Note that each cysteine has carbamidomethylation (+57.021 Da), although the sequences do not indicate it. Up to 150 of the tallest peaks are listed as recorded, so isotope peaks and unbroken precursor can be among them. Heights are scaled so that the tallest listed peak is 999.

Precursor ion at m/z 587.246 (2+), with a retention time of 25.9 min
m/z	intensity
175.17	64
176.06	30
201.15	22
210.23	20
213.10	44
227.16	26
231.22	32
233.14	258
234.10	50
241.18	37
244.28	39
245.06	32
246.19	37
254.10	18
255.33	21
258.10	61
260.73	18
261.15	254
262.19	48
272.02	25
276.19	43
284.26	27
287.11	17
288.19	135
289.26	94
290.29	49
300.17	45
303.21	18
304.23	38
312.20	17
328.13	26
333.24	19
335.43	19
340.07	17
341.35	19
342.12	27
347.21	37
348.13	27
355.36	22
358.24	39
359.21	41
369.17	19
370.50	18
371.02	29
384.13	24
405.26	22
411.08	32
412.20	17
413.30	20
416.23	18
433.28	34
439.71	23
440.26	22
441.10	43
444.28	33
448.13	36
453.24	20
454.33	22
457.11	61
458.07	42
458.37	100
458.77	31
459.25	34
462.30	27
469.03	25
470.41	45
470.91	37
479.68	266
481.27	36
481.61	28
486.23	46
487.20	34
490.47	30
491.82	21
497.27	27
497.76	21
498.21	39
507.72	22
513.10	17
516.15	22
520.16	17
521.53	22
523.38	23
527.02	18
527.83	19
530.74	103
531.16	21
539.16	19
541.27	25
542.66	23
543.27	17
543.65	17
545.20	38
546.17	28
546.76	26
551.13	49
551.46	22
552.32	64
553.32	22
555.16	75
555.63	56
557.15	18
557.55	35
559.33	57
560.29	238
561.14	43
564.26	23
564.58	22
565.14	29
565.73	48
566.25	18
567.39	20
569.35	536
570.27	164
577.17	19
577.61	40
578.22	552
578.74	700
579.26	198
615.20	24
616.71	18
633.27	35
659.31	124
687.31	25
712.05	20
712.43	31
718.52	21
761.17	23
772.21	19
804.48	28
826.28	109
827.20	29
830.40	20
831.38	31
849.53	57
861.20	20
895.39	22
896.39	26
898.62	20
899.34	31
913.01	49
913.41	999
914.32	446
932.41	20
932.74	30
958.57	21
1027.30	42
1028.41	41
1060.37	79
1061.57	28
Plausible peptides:
- IFSNCM[+15.9949]EEK | 99%
PTMs: oxidation on M6
Molecular formula: C48H76N12O18S2
Calculated mass: 1172.4842 Da
Bond coverage: 8 of 8
Protein match: Tr-type G domain-containing protein (AB1Y20_000861, A0AB34K9V7)
Residues: 292-300
Protein's organism: Prymnesium parvum
Precursor neutral mass: 1172.477 Da
Peak identities: 276.19 -> y2 | 405.26 -> y3 | 552.32 -> y4 | 826.28 -> y6 | 913.41 -> y7 | 1060.37 -> y8 | 530.74 -> y8(2+) | 261.15 -> b2 | 462.30 -> b4 | 1027.30 -> b8 | 258.10 -> y2-H2O | 233.14 -> a2 | 578.22 -> parent-H2O(2+) | 553.32 -> y4+i | 827.20 -> y6+i | 914.32 -> y7+i

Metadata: The sample was sourced from Prymnesium parvum. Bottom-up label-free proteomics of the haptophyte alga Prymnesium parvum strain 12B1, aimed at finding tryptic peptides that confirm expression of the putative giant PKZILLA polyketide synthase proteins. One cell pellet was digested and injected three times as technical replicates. The sample: strain: 12B1; material: lyophilized cell pellet; extract: tryptic peptides (urea/SDS lysate). enzyme=trypsin. The measurements used Orbitrap Fusion as the mass spectrometer and CID for fragmentation. Low-resolution MS/MS; allow 0.5 m/z on fragment masses.